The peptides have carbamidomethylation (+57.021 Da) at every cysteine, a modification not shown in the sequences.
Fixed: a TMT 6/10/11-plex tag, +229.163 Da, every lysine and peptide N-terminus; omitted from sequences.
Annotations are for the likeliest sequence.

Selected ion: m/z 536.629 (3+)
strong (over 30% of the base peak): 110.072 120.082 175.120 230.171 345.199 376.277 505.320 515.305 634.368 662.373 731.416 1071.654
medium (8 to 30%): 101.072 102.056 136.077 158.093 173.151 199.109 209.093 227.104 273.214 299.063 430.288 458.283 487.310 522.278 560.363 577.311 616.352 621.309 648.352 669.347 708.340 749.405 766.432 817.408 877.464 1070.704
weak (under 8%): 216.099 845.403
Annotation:
376.28 y1
505.32 y2
634.37 y3
731.42 y4
345.20 b1
458.28 b2
515.31 b3
662.37 b4
749.41 b5
877.46 b6
616.35 y3-H2O
430.29 a2
487.31 a3
199.11 internal-PE-CO
209.09 internal-PE-H2O
216.10 internal-SQ
227.10 internal-PE
101.07 immonium Q
102.06 immonium E
120.08 immonium F
230.17 tag ion
Potential peptides:
#1 DIGFSQPEEK - 99%
Modified residues: only the fixed ones
Elemental formula: C66[13C]8H116N14[15N]2O23
Calculated mass: 1606.8608 Da
Share of listed intensity explained: 70%
Bond coverage: 9 of 9
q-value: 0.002
Protein match: ATP-dependent protease ATPase subunit HslU (hslU, Q0KF69)
Location: 142-151
Measured neutral mass: 1606.865 Da

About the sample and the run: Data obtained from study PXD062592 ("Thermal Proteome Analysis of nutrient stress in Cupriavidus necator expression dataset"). Sample source (organism): Cupriavidus necator H16. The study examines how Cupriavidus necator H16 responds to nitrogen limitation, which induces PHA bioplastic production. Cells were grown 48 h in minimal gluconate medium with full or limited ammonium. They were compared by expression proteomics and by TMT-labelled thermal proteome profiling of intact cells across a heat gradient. Proteins were digested with trypsin. Spectra from Q Exactive. Where isotope peaks gave a fragment's charge, it was converted to its singly charged m/z.